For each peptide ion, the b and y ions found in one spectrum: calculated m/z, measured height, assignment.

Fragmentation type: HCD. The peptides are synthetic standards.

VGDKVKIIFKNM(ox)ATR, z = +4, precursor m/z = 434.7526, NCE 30
157.097 30 b2
175.119 20 y1
272.124 10 b3
276.167 60 y2
304.645 30 y5++
314.195 10 b6++
347.204 70 y3
368.692 100 y6++
370.737 30 b7++
400.219 150 b4
442.226 250 y7++
488.962 130 y12+++
494.239 50 y4
498.768 190 y8++
521.297 30 b14+++
527.304 80 y13+++
546.312 999 y14+++
555.310 120 y9++
608.282 190 y5
619.358 150 y10++
627.382 20 b6
668.892 90 y11++
732.940 30 y12++
736.377 80 y6
740.466 10 b7
883.445 70 y7
996.530 20 y8

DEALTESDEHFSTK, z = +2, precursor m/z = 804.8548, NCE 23
147.113 60 y1
245.077 280 b2
248.160 80 y2
316.114 899 b3
335.193 160 y3
429.198 290 b4
482.261 160 y4
530.246 170 b5
540.236 10 y9++
590.759 180 y10++
619.320 90 y5
647.302 410 y11++
659.288 60 b6
682.820 649 y12++
746.320 30 b7
747.341 170 y13++
748.362 100 y6
861.347 20 b8
863.389 140 y7
950.421 420 y8
990.390 20 b9
1079.464 490 y9
1127.449 100 b10
1180.512 999 y10
1274.517 120 b11
1293.596 180 y11
1361.549 50 b12
1364.633 60 y12
1462.597 40 b13

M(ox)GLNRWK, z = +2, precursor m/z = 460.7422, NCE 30
147.113 270 y1
205.064 370 b2
294.650 50 b5++
302.172 10 y4++
318.148 270 b3
333.192 130 y2
358.714 170 y5++
387.224 280 y6++
432.191 30 b4
489.293 150 y3
588.292 210 b5
603.336 999 y4
716.420 440 y5
773.442 729 y6

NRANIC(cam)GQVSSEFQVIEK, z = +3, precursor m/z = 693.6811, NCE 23
147.113 106 y1
271.151 21 b2
276.155 117 y2
285.161 42 b5++
342.188 11 b3
365.177 74 b6++
382.221 11 y6++
389.239 181 y3
393.687 53 b7++
456.231 74 b4
457.717 457 b8++
488.308 96 y4
507.251 627 b9++
533.774 149 y9++
550.767 234 b10++
569.315 308 b5
583.309 85 y10++
594.283 21 b11++
616.366 106 y5
647.338 21 y11++
658.804 53 b12++
675.849 21 y12++
729.346 234 b6
755.864 42 y13++
763.435 330 y6
786.368 96 b7
796.368 96 b14++
845.902 138 b15++
892.477 191 y7
902.444 74 b16++
914.426 531 b8
966.965 64 b17++
979.509 393 y8
1013.495 223 b9
1066.542 999 y9
1100.527 21 b10
1165.610 223 y10
1350.690 21 y12

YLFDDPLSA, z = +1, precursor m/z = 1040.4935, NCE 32
177.087 110 y2
277.155 829 b2
290.171 110 y3
387.224 999 y4
424.223 100 b3
502.251 90 y5
539.250 270 b4
654.277 250 b5
751.330 130 b6
764.346 20 y7
864.414 90 b7
951.446 40 b8

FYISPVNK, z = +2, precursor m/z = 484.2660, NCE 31
147.113 40 y1
261.156 539 y2
311.139 420 b2
360.224 60 y3
424.223 30 b3
457.277 999 y4
544.309 839 y5
657.393 959 y6
820.456 270 y7

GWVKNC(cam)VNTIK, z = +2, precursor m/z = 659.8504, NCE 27
147.113 380 y1
244.108 999 b2
260.197 130 y2
343.176 230 b3
361.245 110 y3
471.271 40 b4
475.287 150 y4
479.732 50 b8++
488.766 519 y8++
530.256 160 b9++
538.300 719 y9++
574.356 70 y5
585.314 90 b5
586.798 20 b10++
631.340 90 y10++
734.387 200 y6
745.345 40 b6
844.413 100 b7
848.429 889 y7
958.456 70 b8
976.524 669 y8
1059.504 130 b9
1075.593 240 y9
1172.588 130 b10

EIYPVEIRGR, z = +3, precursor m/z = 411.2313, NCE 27
243.134 20 b2
251.166 50 y4++
315.688 30 y5++
365.222 90 y6++
413.748 999 y7++
495.280 410 y8++
551.822 10 y9++

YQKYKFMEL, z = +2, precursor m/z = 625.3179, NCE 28
132.102 110 y1
261.145 110 y2
292.129 559 b2
479.757 80 y7++
495.249 120 b7++
539.253 60 y4
543.786 100 y8++
559.771 410 b8++
583.287 130 b4
667.348 130 y5
830.412 440 y6
858.451 80 b6
958.507 999 y7
989.491 170 b7

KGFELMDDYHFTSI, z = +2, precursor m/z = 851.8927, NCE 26
110.071 170 immonium H
132.102 10 y1
186.124 30 b2
219.134 90 y2
320.182 60 y3
333.192 40 b3
462.235 90 b4
467.250 90 y4
575.319 110 b5
604.309 120 y5
618.771 999 b10++
692.306 729 b11++
706.359 70 b6
742.829 919 b12++
767.372 160 y6
786.345 350 b13++
821.386 120 b7
882.399 70 y7
936.413 290 b8
997.426 60 y8
1099.476 260 b9
1128.467 70 y9
1236.535 190 b10
1241.551 50 y10
1370.593 10 y11
1383.604 40 b11
1574.683 10 y13